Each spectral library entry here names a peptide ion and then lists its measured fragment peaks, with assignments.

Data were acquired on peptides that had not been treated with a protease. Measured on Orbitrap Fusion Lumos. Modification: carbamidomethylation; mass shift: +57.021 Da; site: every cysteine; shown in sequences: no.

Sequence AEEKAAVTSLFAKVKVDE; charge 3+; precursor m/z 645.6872
102.055=2(immonium E) 120.080=11(immonium F) 129.102=20 136.076=5 148.060=2(y1)
157.133=3 173.092=35(a2) 187.144=13 215.138=6 240.134=4
263.087=5(y2) 269.160=3 394.730=2(y7 2+) 426.216=3 435.222=3(b9-H2O 2+)
468.264=3(y8 2+) 490.252=4(y4) 529.263=2(b5) 567.302=2 578.993=3(y16 3+)
589.321=4(y5) 601.246=7 618.843=3(y11 2+) 699.364=4(b7) 707.964=3
716.398=3 717.417=7(y6) 718.385=2 730.971=2 769.422=5
787.774=2 788.453=7(y7) 791.398=3 802.743=2 803.463=3(y15 2+)
817.462=4 817.952=3 825.187=2 835.952=2 840.293=2
852.448=3 856.618=2 863.277=2 867.987=4(y16 2+) 869.438=5(b9-H2O)
887.449=6(b9) 935.526=11(y8) 978.516=2 1000.528=4(b10) 1048.605=3(y9)
1133.594=3 1161.541=7 1306.680=3 1406.790=5(y13) 1477.822=13(y14)
1650.935=4 1716.955=9(y16-H2O) 1760.962=9 1761.965=22 1806.011=5
1864.006=4(y17) 1917.027=10 1934.034=100 1936.038=7
How sure: very strong

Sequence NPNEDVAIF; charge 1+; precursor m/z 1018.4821
120.080=9(immonium F) 129.102=10 136.076=52 153.102=15 184.108=17(a2)
195.076=23 201.105=48 212.102=55(b2) 229.100=67 244.092=25
254.149=12 264.097=11 272.106=8 291.108=13 292.092=27
300.137=70 308.135=9 309.118=43 310.102=11 313.149=8
320.123=22 326.145=13(b3) 341.144=47(internal PNE) 346.139=8 359.119=35(internal NED)
369.157=51 387.169=42 411.202=8 421.134=11 435.187=13
438.158=27(b4-NH3) 439.145=16 455.188=26(b4) 456.170=100(internal PNED) 463.201=8
472.257=18 482.242=12 494.151=21 500.252=9 509.234=8
518.151=8 527.244=18 532.224=11 535.177=18 536.161=42
537.231=8 552.203=19(b5-H2O) 553.187=66(b5-NH3) 555.242=27(internal PNEDV) 565.222=8
570.214=66(b5) 598.284=14 607.233=8 624.263=21 626.278=27(internal PNEDVA)
635.226=12 641.287=16(a6) 652.257=29(b6-NH3) 669.282=33(b6) 681.326=24
706.271=12 723.293=19(b7-NH3) 740.318=19(b7) 1023.014=8
How sure: very strong